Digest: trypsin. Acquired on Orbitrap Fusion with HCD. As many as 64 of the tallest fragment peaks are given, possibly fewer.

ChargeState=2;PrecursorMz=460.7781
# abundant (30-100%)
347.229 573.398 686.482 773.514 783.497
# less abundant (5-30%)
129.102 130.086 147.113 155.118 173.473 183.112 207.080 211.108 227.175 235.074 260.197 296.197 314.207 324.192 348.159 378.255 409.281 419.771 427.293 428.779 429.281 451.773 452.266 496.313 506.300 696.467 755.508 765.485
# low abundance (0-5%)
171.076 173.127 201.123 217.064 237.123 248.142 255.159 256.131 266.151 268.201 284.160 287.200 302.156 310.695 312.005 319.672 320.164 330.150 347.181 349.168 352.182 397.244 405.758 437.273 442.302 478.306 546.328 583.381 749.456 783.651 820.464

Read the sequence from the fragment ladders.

The precursor m/z of 460.7781 at charge 2+ translates to a neutral mass of 919.542 Da.

Series: y; read from: C-terminus; start: water plus a proton (19.018):
y1 147.113: +128.095 = K
y2 260.197: +113.084 = L/I
y3 347.229: +87.032 = S
y5 573.398: +226.169 = possibly L/I + L/I
y6 686.482: +113.084 = L/I
y7 773.514: +87.032 = S
Last y ion to MH+: 147.03 = M(+15.99)

b series read N-terminus first; origin at a proton (1.007):
b2 235.074: +234.067 = a gap that fits M(+15.99) + S (order open)
b3 348.159: +113.085 = L/I

These singly charged ions give only part of the sequence: M(+15.99)SL<226.169>SLK. Each L may be isoleucine.

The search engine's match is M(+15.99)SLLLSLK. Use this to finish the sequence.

LL accounts for the 226.169 gap (calc. 226.168).
Whole peptide: calculated 919.541 Da, measured 919.542.

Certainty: near certain
Fragment annotation: {"129.102": "y1-H2O", "130.086": "y1-NH3", "147.113": "y1", "171.076": "b2-CH4SO", "173.127": "internal SL-CO", "183.112": "internal SL-H2O", "201.123": "internal SL", "207.080": "a2", "217.064": "b2-H2O", "227.175": "internal LL", "235.074": "b2", "260.197": "y2", "284.160": "b3-CH4SO", "287.200": "y5 2+", "296.197": "internal SLL-H2O", "314.207": "internal SLL", "320.164": "a3", "330.150": "b3-H2O", "347.229": "y3", "348.159": "b3", "378.255": "y7-H2O 2+", "397.244": "b4-CH4SO", "427.293": "internal SLLL", "428.779": "prec-CH4SO 2+", "429.281": "prec-CH4SO 2+ isotope", "442.302": "y4-H2O", "451.773": "prec-H2O 2+", "452.266": "prec-NH3 2+", "573.398": "y5", "686.482": "y6", "755.508": "y7-H2O", "773.514": "y7"}